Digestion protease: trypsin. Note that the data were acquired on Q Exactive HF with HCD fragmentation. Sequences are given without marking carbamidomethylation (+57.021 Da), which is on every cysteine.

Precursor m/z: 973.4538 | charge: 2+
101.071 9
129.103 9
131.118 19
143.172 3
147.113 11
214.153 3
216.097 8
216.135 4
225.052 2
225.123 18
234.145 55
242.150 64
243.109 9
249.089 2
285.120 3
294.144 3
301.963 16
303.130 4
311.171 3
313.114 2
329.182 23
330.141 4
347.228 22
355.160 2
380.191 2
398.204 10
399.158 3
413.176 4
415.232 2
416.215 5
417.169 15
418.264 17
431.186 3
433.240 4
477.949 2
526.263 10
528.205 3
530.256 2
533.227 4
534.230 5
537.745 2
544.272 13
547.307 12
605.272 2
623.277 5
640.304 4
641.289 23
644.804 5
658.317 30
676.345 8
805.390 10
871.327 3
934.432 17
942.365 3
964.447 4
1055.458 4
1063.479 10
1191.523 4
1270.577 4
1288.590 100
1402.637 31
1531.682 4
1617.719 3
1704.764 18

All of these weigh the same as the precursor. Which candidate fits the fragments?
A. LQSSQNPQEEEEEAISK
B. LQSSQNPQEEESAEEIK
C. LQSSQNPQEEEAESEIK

It's A: LQSSQNPQEEEEEAISK. Matched b and y fragment ions: 20 for A, 17 for B and 17 for C.

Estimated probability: 0.99
Peak labels:
- imm Q, 101.071
- y1-H2O, 129.103
- y1, 147.113
- a2, 214.153
- QS internal, 216.097
- y2-H2O, 216.135
- b2-NH3, 225.123
- y2, 234.145
- b2, 242.150
- QN internal, 243.109
- QSS-H2O internal, 285.120
- QSS internal, 303.130
- b3-H2O, 311.171
- b3, 329.182
- SQN internal, 330.141
- y3, 347.228
- PQE internal, 355.160
- b4-H2O, 398.204
- b4, 416.215
- SSQN internal, 417.169
- y4, 418.264
- QSSQ internal, 431.186
- b5-H2O, 526.263
- b5, 544.272
- y5, 547.307
- b6-H2O, 640.304
- b6-NH3, 641.289
- y11(2+), 644.804
- b6, 658.317
- y6, 676.345
- y7, 805.390
- y8, 934.432
- precursor-H2O(2+), 964.447
- y9, 1063.479
- y10, 1191.523
- y11, 1288.590
- y12, 1402.637
- y14, 1617.719
- y15, 1704.764